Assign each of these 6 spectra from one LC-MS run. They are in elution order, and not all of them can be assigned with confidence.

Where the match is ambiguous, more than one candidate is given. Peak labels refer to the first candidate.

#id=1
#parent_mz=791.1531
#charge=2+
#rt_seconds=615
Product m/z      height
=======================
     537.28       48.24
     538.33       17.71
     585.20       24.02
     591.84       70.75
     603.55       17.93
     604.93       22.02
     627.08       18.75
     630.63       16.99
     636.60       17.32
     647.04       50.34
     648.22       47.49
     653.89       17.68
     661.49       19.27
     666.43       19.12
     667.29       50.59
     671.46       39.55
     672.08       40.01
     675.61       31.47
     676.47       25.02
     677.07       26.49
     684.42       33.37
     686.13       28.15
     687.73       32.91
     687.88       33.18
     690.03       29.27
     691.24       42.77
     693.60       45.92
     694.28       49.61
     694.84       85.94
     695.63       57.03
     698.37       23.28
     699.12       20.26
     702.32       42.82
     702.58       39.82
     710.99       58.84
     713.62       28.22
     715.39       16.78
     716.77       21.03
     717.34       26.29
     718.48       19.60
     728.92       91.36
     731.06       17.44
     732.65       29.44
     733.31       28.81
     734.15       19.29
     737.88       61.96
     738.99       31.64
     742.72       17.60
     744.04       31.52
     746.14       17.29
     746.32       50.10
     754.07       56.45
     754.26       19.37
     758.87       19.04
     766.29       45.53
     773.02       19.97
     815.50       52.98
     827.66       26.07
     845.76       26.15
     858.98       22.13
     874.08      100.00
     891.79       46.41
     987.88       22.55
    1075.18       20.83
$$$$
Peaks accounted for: no ion series assigned
Suggested sequence: not identified

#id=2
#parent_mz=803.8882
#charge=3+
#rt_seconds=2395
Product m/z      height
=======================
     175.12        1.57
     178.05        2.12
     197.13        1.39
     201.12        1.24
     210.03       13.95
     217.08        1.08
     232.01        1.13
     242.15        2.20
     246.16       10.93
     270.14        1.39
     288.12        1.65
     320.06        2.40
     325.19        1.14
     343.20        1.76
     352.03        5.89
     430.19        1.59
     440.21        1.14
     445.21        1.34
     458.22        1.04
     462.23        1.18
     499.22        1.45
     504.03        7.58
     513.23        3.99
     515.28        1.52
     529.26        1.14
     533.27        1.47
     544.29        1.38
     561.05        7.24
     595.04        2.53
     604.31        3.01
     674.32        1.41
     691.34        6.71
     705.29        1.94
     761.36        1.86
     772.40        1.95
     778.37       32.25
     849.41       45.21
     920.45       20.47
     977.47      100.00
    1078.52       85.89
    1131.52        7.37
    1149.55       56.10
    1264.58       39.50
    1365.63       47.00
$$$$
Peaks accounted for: no ion series assigned
Suggested sequence: no confident match

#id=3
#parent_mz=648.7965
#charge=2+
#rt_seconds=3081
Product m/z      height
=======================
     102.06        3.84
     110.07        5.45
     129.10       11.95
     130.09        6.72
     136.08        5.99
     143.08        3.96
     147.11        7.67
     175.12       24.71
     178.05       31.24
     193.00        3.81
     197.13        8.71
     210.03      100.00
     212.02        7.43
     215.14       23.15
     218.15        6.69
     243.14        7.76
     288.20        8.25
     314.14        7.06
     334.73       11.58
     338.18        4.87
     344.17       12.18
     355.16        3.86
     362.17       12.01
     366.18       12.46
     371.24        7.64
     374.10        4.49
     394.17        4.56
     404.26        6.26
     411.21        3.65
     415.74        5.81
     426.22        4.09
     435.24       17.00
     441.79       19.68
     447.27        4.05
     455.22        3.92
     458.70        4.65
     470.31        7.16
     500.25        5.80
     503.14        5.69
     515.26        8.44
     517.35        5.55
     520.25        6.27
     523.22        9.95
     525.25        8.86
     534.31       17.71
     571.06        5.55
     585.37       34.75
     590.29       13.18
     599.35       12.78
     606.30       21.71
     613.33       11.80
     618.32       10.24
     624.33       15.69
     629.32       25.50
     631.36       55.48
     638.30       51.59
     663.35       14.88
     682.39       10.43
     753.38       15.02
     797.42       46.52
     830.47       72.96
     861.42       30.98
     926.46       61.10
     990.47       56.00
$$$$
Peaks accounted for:
175.12: y1
288.20: y2
435.24: y3
534.31: y4
663.35: y5
243.14: b2
371.24: y3-CH4SO
470.31: y4-CH4SO
599.35: y5-CH4SO
102.06: a1
215.14: a2
Suggested sequence: ELEDM[+15.9949]EVM[+15.9949]LR, possible, 55%

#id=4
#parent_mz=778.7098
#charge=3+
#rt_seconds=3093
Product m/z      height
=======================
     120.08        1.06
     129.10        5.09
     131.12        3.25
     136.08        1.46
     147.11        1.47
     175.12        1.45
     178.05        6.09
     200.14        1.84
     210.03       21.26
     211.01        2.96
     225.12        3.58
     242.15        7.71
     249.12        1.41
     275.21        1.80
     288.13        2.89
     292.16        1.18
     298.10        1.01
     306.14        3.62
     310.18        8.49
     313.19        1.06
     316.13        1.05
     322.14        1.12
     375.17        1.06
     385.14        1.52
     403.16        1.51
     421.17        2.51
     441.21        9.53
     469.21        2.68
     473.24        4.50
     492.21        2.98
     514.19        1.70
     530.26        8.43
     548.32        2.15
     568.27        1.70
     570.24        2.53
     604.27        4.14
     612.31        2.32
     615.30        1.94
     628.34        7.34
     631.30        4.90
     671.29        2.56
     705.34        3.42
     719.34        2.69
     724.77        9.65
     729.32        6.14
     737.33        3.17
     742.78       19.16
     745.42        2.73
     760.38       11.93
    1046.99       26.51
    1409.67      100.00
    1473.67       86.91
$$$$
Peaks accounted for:
147.11: y1
275.21: y2
548.32: y4
1473.67: y12
737.33: y12^2
1046.99: y18^2
242.15: b2
313.19: b3
129.10: y1-H2O
1409.67: y12-CH4SO
705.34: y12-CH4SO^2
225.12: b2-NH3
288.13: internal SFA-H2O
306.14: internal SFA
421.17: internal ADSF
120.08: F immonium
136.08: Y immonium
Suggested sequence: LQADSFAKPQYSSTM[+15.9949]DC[+57.0215]LKK, probable, 90%
Calculated monoisotopic mass: 2333.1032 Da; Share of listed intensity explained: 61%; Bond coverage: 6 of 19; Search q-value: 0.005

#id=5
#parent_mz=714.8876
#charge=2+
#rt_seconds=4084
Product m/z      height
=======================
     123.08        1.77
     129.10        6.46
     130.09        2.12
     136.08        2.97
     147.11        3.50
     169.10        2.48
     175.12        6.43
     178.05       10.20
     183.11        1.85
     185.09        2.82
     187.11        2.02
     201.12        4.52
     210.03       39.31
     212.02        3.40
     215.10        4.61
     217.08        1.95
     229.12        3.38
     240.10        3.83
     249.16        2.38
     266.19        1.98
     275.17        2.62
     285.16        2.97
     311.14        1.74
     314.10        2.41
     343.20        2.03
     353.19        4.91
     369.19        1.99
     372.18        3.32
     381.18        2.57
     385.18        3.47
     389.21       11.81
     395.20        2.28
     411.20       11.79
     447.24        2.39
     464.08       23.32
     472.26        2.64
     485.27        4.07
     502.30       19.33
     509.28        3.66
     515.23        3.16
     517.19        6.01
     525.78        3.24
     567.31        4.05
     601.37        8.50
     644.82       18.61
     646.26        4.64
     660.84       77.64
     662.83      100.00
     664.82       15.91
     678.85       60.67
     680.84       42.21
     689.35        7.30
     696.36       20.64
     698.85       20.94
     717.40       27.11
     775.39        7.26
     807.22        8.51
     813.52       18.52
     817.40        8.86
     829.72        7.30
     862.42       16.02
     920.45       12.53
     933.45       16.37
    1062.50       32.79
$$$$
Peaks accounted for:
147.11: y1
275.17: y2
389.21: y3
502.30: y4
601.37: y5
813.52: y7
215.10: b2
129.10: y1-H2O
130.09: y1-NH3
372.18: y3-NH3
485.27: y4-NH3
187.11: a2
Suggested sequence: VDSENAVLVLNQK, probable, 90%
Calculated monoisotopic mass: 1427.7620 Da; Share of listed intensity explained: 11%; Bond coverage: 7 of 12; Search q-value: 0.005; Protein match: Band 7 domain-containing protein (CHLRE_02g095080v5, A0A2K3E1N9); Species: Chlamydomonas reinhardtii

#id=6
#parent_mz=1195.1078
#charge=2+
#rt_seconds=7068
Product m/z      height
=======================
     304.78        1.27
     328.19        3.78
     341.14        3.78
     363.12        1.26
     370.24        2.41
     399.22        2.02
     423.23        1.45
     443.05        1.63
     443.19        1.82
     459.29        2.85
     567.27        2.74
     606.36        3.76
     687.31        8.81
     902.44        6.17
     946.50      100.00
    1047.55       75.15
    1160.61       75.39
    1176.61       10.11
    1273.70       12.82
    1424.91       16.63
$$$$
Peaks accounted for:
459.29: y4
606.36: y5
946.50: y8
1047.55: y9
1160.61: y10
1273.70: y11
328.19: b3
399.22: b4
370.24: y3-H2O
567.27: b6-NH3
341.14: internal PNE
Suggested sequence: LVDAANAM[+15.9949]DQAIITPNEFAQIK, probable, 90%
Calculated monoisotopic mass: 2388.1995 Da; Share of listed intensity explained: 85%; Bond coverage: 8 of 21; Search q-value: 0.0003; Protein match: YdbS-like PH domain-containing protein (CHLRE_01g025350v5, A0A2K3E6F2); Species: Chlamydomonas reinhardtii

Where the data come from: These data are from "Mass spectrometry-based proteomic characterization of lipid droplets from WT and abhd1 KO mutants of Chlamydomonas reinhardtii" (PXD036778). Sample origin: Chlamydomonas reinhardtii. Lipid droplets were isolated from nitrogen-starved Chlamydomonas reinhardtii wild type and two abhd1 insertional knockout mutants. Label-free proteomics compares the LD protein composition between the mutants and wild type, with three replicates each. Lipid droplets isolated by sucrose gradient flotation from French-press lysed N-starved cells, detergent and salt washed, trypsin digested, nanoLC-MS/MS on Q Exactive HF, label-free. Sample conditions: material: isolated lipid droplets; treatment: nitrogen starvation; genotype: wild type. Protein cleavage by trypsin. Instrument used: Q Exactive HF.